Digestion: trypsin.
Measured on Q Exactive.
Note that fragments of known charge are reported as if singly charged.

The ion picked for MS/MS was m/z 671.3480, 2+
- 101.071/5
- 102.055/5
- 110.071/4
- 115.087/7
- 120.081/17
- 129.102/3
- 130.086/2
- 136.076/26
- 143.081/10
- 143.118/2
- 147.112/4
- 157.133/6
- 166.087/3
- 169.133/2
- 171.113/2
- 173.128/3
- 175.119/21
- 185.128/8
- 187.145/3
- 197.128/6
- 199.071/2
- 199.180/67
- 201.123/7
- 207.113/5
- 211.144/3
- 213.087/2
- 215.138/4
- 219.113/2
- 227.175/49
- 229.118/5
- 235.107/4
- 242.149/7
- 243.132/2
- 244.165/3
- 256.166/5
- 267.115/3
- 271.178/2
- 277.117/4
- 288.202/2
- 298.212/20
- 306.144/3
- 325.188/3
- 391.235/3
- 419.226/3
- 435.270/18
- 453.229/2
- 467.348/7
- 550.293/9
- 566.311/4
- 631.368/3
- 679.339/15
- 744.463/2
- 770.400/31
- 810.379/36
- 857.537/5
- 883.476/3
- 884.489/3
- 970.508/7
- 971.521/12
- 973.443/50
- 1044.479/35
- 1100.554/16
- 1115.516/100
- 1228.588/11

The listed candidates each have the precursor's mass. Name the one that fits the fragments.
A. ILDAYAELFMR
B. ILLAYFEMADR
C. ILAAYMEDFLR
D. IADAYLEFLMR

Result: C, ILAAYMEDFLR. Totals of matched b and y ions: 6 for A, 4 for B, 11 for C and 5 for D.

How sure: confident
Peak assignments: 175.12 (y1); 288.20 (y2); 435.27 (y3); 550.29 (y4); 679.34 (y5); 810.38 (y6); 973.44 (y7); 1044.48 (y8); 1115.52 (y9); 227.18 (b2); 298.21 (b3); 271.18 (y2-NH3); 199.18 (a2); 115.09 (internal AA-CO); 143.08 (internal AA); 157.13 (internal LA-CO); 185.13 (internal LA); 207.11 (internal AY-CO); 235.11 (internal AY); 256.17 (internal LAA); 306.14 (internal AAY); 419.23 (internal LAAY); 102.06 (imm. E); 120.08 (imm. F); 136.08 (imm. Y)